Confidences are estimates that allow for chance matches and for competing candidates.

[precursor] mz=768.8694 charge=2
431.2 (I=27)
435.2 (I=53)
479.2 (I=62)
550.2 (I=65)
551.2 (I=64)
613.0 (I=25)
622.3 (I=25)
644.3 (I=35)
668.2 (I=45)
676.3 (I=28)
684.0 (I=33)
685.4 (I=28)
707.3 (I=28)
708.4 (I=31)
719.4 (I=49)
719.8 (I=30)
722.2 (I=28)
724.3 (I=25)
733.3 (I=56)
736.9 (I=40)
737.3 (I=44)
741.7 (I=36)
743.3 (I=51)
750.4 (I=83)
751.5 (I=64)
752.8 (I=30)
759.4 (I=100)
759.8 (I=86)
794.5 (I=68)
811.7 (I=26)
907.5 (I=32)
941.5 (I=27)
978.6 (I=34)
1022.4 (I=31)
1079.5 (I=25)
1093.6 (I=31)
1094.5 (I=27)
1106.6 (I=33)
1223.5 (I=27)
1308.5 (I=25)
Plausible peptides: {"NGASQTAISEFGQAR": "90%"}
Modified residues: none | Chemical formula: C63H101N21O24 | Theoretical neutral mass: 1535.7328 Da | Error: -5.6 ppm | Matched intensity: 25% | Protein match: CBS domain-containing protein (AB1Y20_007194, A0AB34IWR9) | Position in protein: 86-100 | Order not shown by the fragments: N1-Q5, E10-F11, G12-R15
Assignments:
431.2 (I=27) "y4"
435.2 (I=53) "?"
479.2 (I=62) "?"
550.2 (I=65) "?"
551.2 (I=64) "?"
613.0 (I=25) "?"
622.3 (I=25) "?"
644.3 (I=35) "?"
668.2 (I=45) "?"
676.3 (I=28) "?"
684.0 (I=33) "?"
685.4 (I=28) "?"
707.3 (I=28) "y6"
708.4 (I=31) "?"
719.4 (I=49) "?"
719.8 (I=30) "?"
722.2 (I=28) "?"
724.3 (I=25) "?"
733.3 (I=56) "?"
736.9 (I=40) "?"
737.3 (I=44) "?"
741.7 (I=36) "?"
743.3 (I=51) "b8"
750.4 (I=83) "?"
751.5 (I=64) "?"
752.8 (I=30) "?"
759.4 (I=100) "?"
759.8 (I=86) "precursor-H2O++"
794.5 (I=68) "y7"
811.7 (I=26) "?"
907.5 (I=32) "y8"
941.5 (I=27) "b10-H2O"
978.6 (I=34) "y9"
1022.4 (I=31) "?"
1079.5 (I=25) "y10"
1093.6 (I=31) "?"
1094.5 (I=27) "?"
1106.6 (I=33) "b11"
1223.5 (I=27) "?"
1308.5 (I=25) "?"

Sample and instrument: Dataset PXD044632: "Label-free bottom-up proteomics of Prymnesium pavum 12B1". Sample organism: Prymnesium parvum. Recorded for this sample: strain: 12B1; material: lyophilized cell pellet; extract: tryptic peptides (urea/SDS lysate). Protein digestion was performed with trypsin. The mass spectrometer used was Orbitrap Fusion, with CID as the fragmentation method. Fragment masses are of low resolution, good to about 0.5 m/z.